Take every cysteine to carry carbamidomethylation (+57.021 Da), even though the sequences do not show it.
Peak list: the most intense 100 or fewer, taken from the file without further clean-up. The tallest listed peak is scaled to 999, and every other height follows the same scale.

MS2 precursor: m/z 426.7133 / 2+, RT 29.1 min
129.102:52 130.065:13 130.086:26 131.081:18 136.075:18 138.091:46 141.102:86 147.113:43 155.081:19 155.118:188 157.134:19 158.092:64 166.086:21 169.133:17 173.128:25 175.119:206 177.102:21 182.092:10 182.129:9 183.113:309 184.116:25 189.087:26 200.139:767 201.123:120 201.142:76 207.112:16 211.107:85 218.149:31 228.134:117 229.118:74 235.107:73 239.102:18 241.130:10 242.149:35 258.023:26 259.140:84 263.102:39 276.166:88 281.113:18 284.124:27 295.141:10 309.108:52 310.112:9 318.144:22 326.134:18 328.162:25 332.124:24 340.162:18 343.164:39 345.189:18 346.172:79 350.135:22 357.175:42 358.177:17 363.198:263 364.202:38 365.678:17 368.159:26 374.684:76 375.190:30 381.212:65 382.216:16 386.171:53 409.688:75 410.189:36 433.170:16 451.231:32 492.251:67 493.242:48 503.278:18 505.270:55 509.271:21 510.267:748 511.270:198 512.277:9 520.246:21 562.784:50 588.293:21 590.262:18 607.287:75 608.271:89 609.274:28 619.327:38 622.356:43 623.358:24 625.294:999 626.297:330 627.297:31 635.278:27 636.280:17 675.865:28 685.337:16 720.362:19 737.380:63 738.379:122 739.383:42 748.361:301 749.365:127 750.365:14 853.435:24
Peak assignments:
  175.119 y1
  276.166 y2
  363.198 y3
  510.267 y4
  625.294 y5
  738.379 y6
  228.134 b2
  343.164 b3
  158.092 y1-NH3
  259.140 y2-NH3
  345.189 y3-H2O
  346.172 y3-NH3
  492.251 y4-H2O
  493.242 y4-NH3
  607.287 y5-H2O
  608.271 y5-NH3
  720.362 y6-H2O
  211.107 b2-NH3
  326.134 b3-NH3
  200.139 a2
  189.087 ST internal
  201.123 LN[Deamidated]-CO internal
  207.112 FS-CO internal
  229.118 LN[Deamidated] internal
  235.107 FS internal
  263.102 N[Deamidated]F internal
  332.124 N[Deamidated]FS-H2O internal
  350.135 N[Deamidated]FS internal
  201.142 a2 isotope
  364.202 y3 isotope
  511.270 y4 isotope
  512.277 y4 2nd isotope
  609.274 y5-NH3 isotope
  626.297 y5 isotope
  627.297 y5 2nd isotope
  739.383 y6 isotope
Best hit: NLN[Deamidated]FSTR
Probability: 0.99
Monoisotopic mass: 851.4137 Da
Mass error: -2.0 ppm
Explained intensity: 66%
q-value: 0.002
Protein: Neuronal cell adhesion molecule (NRCAM, Q92823)
Protein's organism: Homo sapiens
Measured neutral mass: 851.412 Da
Order not shown by the fragments: none

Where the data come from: The origin of the sample is Homo sapiens. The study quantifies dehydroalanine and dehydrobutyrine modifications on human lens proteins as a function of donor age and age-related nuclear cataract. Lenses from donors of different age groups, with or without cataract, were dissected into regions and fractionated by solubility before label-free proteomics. Experimental condition: material: lens fiber cells; extract: urea-insoluble fraction. The enzyme used for digestion was trypsin. Fragmentation was carried out by HCD, with Q Exactive as the instrument.